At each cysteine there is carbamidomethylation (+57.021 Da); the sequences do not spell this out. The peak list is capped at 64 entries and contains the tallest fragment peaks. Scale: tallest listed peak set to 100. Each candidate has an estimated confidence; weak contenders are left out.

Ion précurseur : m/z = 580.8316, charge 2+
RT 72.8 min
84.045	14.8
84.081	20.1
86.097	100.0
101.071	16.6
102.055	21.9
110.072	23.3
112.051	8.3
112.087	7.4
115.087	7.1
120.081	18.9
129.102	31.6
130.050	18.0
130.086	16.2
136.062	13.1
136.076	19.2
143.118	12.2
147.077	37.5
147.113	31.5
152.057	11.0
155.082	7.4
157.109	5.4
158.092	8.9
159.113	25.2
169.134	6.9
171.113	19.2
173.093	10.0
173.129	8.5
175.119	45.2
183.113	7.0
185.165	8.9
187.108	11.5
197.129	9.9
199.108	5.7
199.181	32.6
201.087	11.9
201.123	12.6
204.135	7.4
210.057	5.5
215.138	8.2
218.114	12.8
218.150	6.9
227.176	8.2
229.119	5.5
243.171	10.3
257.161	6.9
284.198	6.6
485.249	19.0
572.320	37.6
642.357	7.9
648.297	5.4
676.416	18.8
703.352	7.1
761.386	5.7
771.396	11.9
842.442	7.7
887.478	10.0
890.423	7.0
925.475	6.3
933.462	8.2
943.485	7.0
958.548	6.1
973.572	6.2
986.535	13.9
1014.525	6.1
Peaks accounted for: 86.097 is L/I immonium; 175.119 is y1; 572.320 is prec-NH3++; 485.249 is b4; 120.081 is F immonium; 676.416 is y6; 986.535 is b9; 887.478 is b8; 158.092 is y1-NH3; 112.087 is R-NH3 immonium; 703.352 is b6; 257.161 is y2-NH3; 284.198 is int LAV; 958.548 is a9; 157.109 is y1-H2O
Proposed sequence: RVNDFALAVR, 90%
Mass error: +2.1 ppm
Explained intensity: 33%
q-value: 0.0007
Source protein: Cytochrome c oxidase subunit 5A, mitochondrial (cox-5A, P55954)
Location: 90-99
Taxon: Caenorhabditis elegans
Observed mass: 1159.649 Da
Order not shown by the fragments: R1-D4, F5-A6, L7-A8

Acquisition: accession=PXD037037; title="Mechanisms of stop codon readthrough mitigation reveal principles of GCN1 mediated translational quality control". Species listed for the study: Caenorhabditis elegans and Homo sapiens. Digest: trypsin. The instrument was Q Exactive HF, and the fragmentation method was HCD.